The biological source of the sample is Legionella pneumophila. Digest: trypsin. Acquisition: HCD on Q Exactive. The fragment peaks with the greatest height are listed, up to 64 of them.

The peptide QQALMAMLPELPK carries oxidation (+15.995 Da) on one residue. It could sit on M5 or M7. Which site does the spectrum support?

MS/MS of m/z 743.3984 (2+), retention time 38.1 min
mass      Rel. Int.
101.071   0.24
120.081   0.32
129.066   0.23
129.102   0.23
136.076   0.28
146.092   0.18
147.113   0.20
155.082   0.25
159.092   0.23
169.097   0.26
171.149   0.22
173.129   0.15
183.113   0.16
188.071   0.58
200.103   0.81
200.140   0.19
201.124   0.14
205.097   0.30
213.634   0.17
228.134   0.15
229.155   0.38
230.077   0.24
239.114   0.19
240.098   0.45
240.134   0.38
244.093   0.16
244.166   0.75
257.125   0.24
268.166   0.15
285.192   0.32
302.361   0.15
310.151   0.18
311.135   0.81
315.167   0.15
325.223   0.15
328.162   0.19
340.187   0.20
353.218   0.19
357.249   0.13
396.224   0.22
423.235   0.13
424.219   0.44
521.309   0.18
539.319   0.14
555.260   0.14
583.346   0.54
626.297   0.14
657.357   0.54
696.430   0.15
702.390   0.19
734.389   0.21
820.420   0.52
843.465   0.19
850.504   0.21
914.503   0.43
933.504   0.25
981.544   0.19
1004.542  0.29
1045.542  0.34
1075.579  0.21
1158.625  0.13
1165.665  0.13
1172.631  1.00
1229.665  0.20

ion(s): y7 at 843.465 and y8 at 914.503 | fits: M7 | does not fit: M5. The modified residue is M7: QQALMAM(+15.99)LPELPK.

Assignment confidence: 0.99
Marked peaks: a1 (101.071), y1-18 (129.102), y1 (147.113), b2-18 (239.114), b2-17 (240.098), y2 (244.166), b2 (257.125), b3-18 (310.151), b3-17 (311.135), b3 (328.162), internal LPE (340.187), y3 (357.249), b4-18 (423.235), b4-17 (424.219), b5-17 (555.260), y5 (583.346), b6-17 (626.297), y6 (696.430), precursor-18(2+) (734.389), y7 (843.465), y8-64 (850.504), y8 (914.503), y9-64 (981.544), y9 (1045.542), y10 (1158.625), y11-64 (1165.665), y11 (1229.665)